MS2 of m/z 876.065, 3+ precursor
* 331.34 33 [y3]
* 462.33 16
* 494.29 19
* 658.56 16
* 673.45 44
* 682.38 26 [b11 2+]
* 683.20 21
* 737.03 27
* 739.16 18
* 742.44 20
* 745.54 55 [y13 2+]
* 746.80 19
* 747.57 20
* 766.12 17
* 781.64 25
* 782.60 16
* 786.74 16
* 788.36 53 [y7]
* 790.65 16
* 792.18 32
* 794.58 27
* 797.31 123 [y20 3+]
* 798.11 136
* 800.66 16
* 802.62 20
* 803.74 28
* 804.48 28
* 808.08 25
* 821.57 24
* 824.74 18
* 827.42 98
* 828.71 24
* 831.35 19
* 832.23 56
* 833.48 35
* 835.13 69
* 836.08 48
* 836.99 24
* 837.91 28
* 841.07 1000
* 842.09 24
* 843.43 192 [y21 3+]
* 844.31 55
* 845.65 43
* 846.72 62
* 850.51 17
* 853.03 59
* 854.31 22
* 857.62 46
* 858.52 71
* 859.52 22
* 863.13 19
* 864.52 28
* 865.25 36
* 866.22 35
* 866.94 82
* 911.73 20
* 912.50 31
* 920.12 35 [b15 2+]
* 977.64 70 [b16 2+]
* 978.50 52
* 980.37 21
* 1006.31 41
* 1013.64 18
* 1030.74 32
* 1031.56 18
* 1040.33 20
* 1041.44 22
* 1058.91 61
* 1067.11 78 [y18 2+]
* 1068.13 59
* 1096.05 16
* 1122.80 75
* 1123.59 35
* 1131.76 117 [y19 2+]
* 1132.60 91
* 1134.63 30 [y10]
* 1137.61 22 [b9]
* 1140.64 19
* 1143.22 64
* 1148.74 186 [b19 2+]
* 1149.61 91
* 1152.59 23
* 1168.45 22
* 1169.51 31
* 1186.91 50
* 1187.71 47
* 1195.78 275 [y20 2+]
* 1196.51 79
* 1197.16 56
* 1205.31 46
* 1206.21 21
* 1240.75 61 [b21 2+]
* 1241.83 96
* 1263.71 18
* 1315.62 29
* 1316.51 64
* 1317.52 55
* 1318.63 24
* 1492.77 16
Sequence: VHKEC(pam)C(cam)HGDLLEC(cam)ADDRADLAK - 85%; something unlisted - 15%
Mods: propionamide on C5, carbamidomethylation on C6 and carbamidomethylation on C13
Theoretical neutral mass: 2625.1734 Da
Explained intensity: 25%
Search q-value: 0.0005
Measured neutral mass: 2625.173 Da
Residues whose order the peaks leave open: C5-D9, C13-D15, R17-D19, L20-A21

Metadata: The sample comes from Staphylococcus aureus. Recorded for this sample: genotype: srtA deletion; treatment: albumin bait; extract: albumin pull-down. The peptides come from proteins digested with trypsin. Note that the data were acquired on LTQ Orbitrap Elite with CID fragmentation. The fragment scans are low resolution (about ±0.5 m/z).